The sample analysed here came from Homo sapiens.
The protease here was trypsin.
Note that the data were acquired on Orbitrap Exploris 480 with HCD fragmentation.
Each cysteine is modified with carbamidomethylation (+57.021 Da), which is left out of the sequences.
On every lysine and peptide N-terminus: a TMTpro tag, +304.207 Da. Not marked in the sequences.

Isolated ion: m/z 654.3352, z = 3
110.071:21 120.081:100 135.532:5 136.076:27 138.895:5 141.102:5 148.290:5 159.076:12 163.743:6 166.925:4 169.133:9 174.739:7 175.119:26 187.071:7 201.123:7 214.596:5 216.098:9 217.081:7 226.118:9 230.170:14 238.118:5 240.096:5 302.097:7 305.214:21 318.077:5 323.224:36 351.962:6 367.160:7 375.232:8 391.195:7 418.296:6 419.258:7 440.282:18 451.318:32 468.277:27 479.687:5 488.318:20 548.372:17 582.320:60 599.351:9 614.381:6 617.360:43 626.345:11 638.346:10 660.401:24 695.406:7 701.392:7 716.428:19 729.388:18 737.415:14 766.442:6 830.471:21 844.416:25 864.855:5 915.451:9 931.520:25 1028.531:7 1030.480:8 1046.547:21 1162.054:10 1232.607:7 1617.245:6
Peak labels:
175.119: y(1)
375.232: y(3)
488.318: y(4)
617.360: y(5)
716.428: y(6)
830.471: y(7)
931.520: y(8)
1046.547: y(9)
1232.607: y(11)
468.277: b(1)
582.320: b(2)
729.388: b(3)
844.416: b(4)
915.451: b(5)
1030.480: b(6)
599.351: y(5)-H2O
1028.531: y(9)-H2O
440.282: a(1)
701.392: a(3)
159.076: internal N(+0.98)A-CO
187.071: internal N(+0.98)A
201.123: internal LS
216.098: internal TN
217.081: internal DT
302.097: internal N(+0.98)AD
120.081: imm. F
136.076: imm. Y
305.214: cleaved tag
Possible identities:
  YNFN(+0.98)ADTNVELSLR (0.99)
Monoisotopic mass: 1959.9863 Da; Bond coverage: 12 of 13; From protein: Sorbin and SH3 domain-containing protein 2 (SORBS2, O94875); Species: Homo sapiens